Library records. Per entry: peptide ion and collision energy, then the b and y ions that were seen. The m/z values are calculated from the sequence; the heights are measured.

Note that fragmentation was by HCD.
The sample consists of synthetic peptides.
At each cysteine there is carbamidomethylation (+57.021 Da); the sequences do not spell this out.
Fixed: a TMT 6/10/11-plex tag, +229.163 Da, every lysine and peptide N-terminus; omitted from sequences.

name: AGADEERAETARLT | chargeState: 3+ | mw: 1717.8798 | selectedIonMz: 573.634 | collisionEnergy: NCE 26
|peak_mz|height|label|
|---|---|---|
|523.783|100|y9++|
|588.304|57|y10++|
|544.293|29|b4|
|673.335|29|b5|
|459.262|14|y8++|

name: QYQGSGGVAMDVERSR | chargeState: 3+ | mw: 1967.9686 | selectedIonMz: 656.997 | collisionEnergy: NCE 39
|peak_mz|height|label|
|---|---|---|
|323.685|100|y5++|
|907.447|76|b7|
|358.229|44|b1|
|209.630|34|y3++|
|175.119|23|y1|
|806.381|22|y15++|
|521.292|21|b2|
|649.351|20|b3|
|646.363|19|y5|
|262.151|13|y2|
|660.820|12|y13++|
|482.237|11|y8++|
|706.372|11|b4|
|897.936|9|b15++|
|1006.516|9|b8|
|381.199|8|y6++|
|418.252|7|y3|
|446.719|7|y7++|
|761.390|7|y6|
|793.404|7|b5|
|850.426|7|b6|
|1077.553|7|b9|
|724.849|6|y14++|
|892.431|6|y7|
|1323.620|6|b11|
|588.793|5|y11++|
|963.468|5|y8|
|274.151|4|y4++|
|632.309|4|y12++|
|531.772|3|y9++|
|547.295|3|y4|
|560.282|3|y10++|
|854.420|2|b14++|

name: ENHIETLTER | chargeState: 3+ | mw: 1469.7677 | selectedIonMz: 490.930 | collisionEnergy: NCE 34
|peak_mz|height|label|
|---|---|---|
|305.661|100|b3++|
|610.315|57|b3|
|748.384|53|y6|
|473.256|47|b2|
|619.341|32|y5|
|175.119|22|y1|
|426.724|18|b5++|
|362.203|14|b4++|
|405.209|11|y3|
|518.293|10|y4|
|861.468|9|y7|
|359.213|8|b1|
|477.248|6|b6++|
|304.162|3|y2|
|499.767|2|y8++|
|723.399|1|b4|

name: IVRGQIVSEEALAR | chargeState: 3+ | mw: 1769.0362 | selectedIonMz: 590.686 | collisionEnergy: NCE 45
|peak_mz|height|label|
|---|---|---|
|175.119|100|y1|
|670.890|50|b10++|
|606.369|41|b9++|
|775.394|41|y7|
|430.277|37|y4|
|343.254|34|b1|
|655.445|27|b4|
|442.323|24|b2|
|559.320|23|y5|
|874.463|23|y8|
|541.848|16|b8++|
|246.156|14|y2|
|392.256|14|b5++|
|448.798|13|b6++|
|498.332|13|b7++|
|299.716|12|b3++|
|706.409|12|b11++|
|688.362|9|y6|
|1172.627|8|y11|
|328.226|6|b4++|
|987.547|6|y9|
|359.240|5|y3|
|783.504|5|b5|
|598.424|3|b3|
|896.588|3|b6|
|1340.774|3|b10|